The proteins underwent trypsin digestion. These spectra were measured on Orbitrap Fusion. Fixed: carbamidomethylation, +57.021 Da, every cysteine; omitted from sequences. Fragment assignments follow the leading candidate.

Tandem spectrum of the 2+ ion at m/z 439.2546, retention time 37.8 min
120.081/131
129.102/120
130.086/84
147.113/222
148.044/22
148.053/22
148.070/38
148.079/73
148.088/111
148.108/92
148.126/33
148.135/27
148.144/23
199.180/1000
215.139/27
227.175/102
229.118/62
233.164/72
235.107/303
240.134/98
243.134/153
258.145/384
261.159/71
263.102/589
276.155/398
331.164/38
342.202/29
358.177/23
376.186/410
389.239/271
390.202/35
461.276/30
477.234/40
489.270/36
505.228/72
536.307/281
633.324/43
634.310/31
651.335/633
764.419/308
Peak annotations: 147.113: y1 +K; 276.155: y2 +E; 389.239: y3 +L; 536.307: y4 +F; 651.335: y5 +D; 764.419: y6 +I; 227.175: b2 +LI; 342.202: b3 +D; 489.270: b4 +F; 129.102: y1-H2O; 130.086: y1-NH3; 258.145: y2-H2O; 633.324: y5-H2O; 634.310: y5-NH3; 199.180: a2; 461.276: a4; 215.139: LE-CO internal; 229.118: ID internal; 233.164: FL-CO internal; 235.107: DF-CO internal; 243.134: LE internal; 261.159: FL internal; 263.102: DF internal; 376.186: IDF internal; 390.202: FLE internal; 505.228: DFLE internal; 120.081: imm F
Peptide call: LIDFLEK, probability 99%
Modifications: none
Theoretical neutral mass: 876.4957 Da
Matched intensity: 90%
Bonds covered: 6 of 6
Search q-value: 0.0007
Measured neutral mass: 876.495 Da